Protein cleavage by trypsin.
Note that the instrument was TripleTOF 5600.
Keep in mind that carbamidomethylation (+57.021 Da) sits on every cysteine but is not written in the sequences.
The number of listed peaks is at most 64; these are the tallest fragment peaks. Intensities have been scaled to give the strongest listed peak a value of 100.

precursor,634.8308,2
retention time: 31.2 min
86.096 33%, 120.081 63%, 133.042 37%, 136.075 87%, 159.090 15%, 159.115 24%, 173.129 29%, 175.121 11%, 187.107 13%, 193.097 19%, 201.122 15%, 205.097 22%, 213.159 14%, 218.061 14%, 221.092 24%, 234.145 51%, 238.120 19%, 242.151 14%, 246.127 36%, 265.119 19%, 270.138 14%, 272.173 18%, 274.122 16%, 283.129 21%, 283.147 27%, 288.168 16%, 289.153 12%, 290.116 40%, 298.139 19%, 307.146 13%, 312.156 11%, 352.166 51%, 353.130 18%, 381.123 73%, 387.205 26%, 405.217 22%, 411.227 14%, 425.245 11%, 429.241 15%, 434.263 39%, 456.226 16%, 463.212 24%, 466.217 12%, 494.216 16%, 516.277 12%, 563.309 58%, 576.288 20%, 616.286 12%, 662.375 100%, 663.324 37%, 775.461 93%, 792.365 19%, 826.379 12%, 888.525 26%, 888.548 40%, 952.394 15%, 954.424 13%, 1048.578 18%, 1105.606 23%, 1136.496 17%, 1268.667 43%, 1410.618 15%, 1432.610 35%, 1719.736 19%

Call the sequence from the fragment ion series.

The precursor m/z of 634.8308 at charge 2+ translates to a neutral mass of 1267.647 Da.

Beginning at water plus a proton (19.018), read the y ions from the C-terminus:
y2 234.145: +215.127 = possibly K + S (order not shown)
y4 434.263: +200.118 = possibly L/I + S, or T + V (order not shown)
y5 563.309: +129.046 = E
y6 662.375: +99.066 = V
y7 775.461: +113.086 = L/I
y8 888.548: +113.087 = L/I
y9 1048.578: +160.030 = C(+57.02)
y10 1105.606: +57.028 = G
What is left from the last y ion to MH+: 163.05 = Y

b series, read from the N-terminus, starting from a proton (1.007):
b2 221.092: +220.085 = possibly G + Y (order not shown)
b3 381.123: +160.031 = C(+57.02)
b4 494.216: +113.093 = L/I

Together the steps give YGCLLVE<200.118><215.127>, with each open stretch written as its mass. Mass does not tell L from I, so L stands for either.

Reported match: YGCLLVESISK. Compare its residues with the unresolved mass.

200.118 = SI (calculated 200.116)
215.127 = SK (calculated 215.127)
The peptide's calculated mass is 1267.648 Da.

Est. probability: 99%
Assignments: y2 (234.145); y4 (434.263); y5 (563.309); y6 (662.375); y7 (775.461); y8 (888.548); y9 (1048.578); y10 (1105.606); b2 (221.092); b3 (381.123); b4 (494.216); y9-NH3(2+) (516.277); a2 (193.097); a3 (353.130); a4 (466.217); p (1268.667); internal-GC (218.061); internal-CL-CO (246.127); internal-CL (274.122); internal-CLL (387.205); immonium L/I (86.096); immonium C(cam) (133.042); immonium Y (136.075)